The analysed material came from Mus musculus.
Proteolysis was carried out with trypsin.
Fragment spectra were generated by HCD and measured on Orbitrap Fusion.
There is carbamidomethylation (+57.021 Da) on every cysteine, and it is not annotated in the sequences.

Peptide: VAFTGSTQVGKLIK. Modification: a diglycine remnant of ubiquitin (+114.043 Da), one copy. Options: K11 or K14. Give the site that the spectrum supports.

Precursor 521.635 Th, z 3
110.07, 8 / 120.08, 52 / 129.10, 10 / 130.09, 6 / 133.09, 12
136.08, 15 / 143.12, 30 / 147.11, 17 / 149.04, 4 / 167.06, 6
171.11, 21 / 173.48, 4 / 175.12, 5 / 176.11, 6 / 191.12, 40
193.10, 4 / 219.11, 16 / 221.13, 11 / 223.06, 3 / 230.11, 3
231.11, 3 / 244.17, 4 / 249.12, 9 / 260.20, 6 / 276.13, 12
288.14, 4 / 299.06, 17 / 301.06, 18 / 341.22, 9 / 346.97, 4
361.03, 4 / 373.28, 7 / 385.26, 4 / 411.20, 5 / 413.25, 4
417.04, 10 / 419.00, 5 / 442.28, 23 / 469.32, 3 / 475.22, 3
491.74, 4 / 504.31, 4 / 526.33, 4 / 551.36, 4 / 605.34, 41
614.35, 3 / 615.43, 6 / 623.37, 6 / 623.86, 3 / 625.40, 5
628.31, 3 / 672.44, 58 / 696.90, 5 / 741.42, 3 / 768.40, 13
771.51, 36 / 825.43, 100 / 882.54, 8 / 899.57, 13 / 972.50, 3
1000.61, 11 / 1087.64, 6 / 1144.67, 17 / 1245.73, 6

VAFTGSTQVGK[GG]LIK, with K11 as the site. What is seen for y1 at 147.11, y2 at 260.20 and y3 at 373.28 fits K11 and does not fit K14.

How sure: confident, 99%
Fragment annotation: 147.11 = y1; 260.20 = y2; 373.28 = y3; 615.43 = y4; 672.44 = y5; 771.51 = y6; 899.57 = y7; 1000.61 = y8; 1087.64 = y9; 1144.67 = y10; 1245.73 = y11; 623.37 = y11++; 696.90 = y12++; 171.11 = b2; 129.10 = y1-H2O; 130.09 = y1-NH3; 882.54 = y7-NH3; 614.35 = y11-H2O++; 143.12 = a2; 526.33 = internal-GK[GG]LI; 120.08 = imm. F
Likely co-fragmented peptide: AFGYYGPLR, 2+, precursor 522.27. Ions: 175.12 = y1; 219.11 = b2; 276.13 = b3; 385.26 = y3; 442.28 = y4; 605.34 = y5; 768.40 = y6; 825.43 = y7; 972.50 = y8